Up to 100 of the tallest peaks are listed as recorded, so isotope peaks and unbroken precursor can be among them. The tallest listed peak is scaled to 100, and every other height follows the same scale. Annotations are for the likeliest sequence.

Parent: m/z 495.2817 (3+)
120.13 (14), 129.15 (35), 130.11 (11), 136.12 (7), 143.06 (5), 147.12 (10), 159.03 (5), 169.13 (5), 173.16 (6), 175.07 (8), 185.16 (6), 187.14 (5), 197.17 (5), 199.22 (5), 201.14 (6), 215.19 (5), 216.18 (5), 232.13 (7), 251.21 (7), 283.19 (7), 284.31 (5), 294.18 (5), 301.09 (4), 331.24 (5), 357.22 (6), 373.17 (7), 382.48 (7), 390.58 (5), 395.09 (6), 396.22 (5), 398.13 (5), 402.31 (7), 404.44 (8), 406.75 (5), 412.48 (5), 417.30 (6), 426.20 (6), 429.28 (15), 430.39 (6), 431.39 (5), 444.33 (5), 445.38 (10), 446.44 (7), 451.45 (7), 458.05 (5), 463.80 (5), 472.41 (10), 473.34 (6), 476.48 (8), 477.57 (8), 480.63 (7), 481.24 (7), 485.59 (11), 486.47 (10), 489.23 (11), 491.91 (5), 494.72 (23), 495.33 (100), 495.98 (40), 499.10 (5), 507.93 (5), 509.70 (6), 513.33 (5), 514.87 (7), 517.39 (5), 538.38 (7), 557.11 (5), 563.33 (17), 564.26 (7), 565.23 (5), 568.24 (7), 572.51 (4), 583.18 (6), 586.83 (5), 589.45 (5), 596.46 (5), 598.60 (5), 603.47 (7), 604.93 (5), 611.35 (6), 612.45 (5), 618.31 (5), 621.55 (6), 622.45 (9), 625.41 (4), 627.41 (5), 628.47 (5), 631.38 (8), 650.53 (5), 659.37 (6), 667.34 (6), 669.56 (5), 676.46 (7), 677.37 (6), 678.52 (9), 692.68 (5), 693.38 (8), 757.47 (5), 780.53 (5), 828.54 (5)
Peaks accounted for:
* 120.13 = F immonium
* 129.15 = y1-H2O
* 147.12 = y1
* 294.18 = y2
* 395.09 = y3
* 507.93 = y9^2
* 563.33 = y5
* 564.26 = y5 M+1
* 676.46 = y6
* 678.52 = y12^2
Peptide candidates:
- KLLDNSHLPATFK | 99%
Explained intensity: 14%
Backbone bonds with an ion: 7 of 12
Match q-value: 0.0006
Measured neutral mass: 1482.823 Da
Order not fixed by the main ion series: L2-D4, N5-H7, P9-A10

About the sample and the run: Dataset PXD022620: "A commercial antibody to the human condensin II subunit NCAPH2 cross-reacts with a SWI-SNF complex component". Species sampled: Homo sapiens. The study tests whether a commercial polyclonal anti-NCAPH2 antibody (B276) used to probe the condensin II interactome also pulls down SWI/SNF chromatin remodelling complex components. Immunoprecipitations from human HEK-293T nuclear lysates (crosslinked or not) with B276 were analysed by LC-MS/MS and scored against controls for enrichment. The sample: extract: on-bead tryptic digest of immunoprecipitate; method: Orbitrap Fusion. Cleavage enzyme: trypsin. Which fragmentation method? HCD. Fragment masses are of low resolution, good to about 0.5 m/z.